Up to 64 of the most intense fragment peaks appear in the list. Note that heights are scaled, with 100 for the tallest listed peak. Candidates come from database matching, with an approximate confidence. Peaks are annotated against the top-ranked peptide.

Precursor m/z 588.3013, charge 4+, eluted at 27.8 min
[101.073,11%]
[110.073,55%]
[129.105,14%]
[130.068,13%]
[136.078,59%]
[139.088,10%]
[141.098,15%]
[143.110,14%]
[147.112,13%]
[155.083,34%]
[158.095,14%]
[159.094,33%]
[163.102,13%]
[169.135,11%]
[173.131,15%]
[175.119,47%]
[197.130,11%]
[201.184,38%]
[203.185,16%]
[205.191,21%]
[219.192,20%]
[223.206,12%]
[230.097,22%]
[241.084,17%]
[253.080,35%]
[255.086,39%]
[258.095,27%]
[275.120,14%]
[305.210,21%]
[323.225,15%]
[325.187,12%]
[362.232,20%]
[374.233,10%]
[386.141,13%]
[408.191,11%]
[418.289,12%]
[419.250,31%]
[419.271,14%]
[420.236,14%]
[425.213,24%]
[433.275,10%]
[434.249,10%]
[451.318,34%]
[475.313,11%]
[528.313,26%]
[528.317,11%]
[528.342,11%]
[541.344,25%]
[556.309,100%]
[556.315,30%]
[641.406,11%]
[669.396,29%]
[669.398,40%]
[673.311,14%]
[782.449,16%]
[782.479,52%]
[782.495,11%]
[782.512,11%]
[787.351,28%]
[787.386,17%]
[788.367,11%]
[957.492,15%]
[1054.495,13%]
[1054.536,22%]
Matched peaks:
| m/z | ion |
|---|---|
| 110.073 | imm. H |
| 136.078 | imm. Y |
| 158.095 | y1-NH3 |
| 175.119 | y1 |
| 305.210 | whole tag |
| 362.232 | b1 |
| 408.191 | y3-NH3 |
| 419.250 | b2 |
| 425.213 | y3 |
| 528.317 | a3 |
| 556.315 | b3 |
| 641.406 | a4 |
| 669.398 | b4 |
| 782.479 | b5 |
| 787.386 | y6 |
| 957.492 | y8 |
| 1054.536 | y9 |
Top candidate: (+304.21)-GGHILPC(+57.02)QEPGLNTFYSR - very strong
Modified residues: an iTRAQ 8-plex tag on the N-terminus and carbamidomethylation on C7
Formula: C97[13C]7H160N29[15N]O30S
Calculated mass: 2349.1843 Da
Bonds covered: 10 of 17
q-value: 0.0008
Taxon: Felis catus
Order taken from the database: P6-E9, G11-L12, N13-F15, Y16-S17

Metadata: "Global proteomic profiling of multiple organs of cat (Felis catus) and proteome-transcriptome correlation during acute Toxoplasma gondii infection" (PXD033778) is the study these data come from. Organism of origin: Felis catus. Conditions of this sample: time: 7 days post-infection. Protease for the digest: trypsin. Note that the instrument was TripleTOF 5600.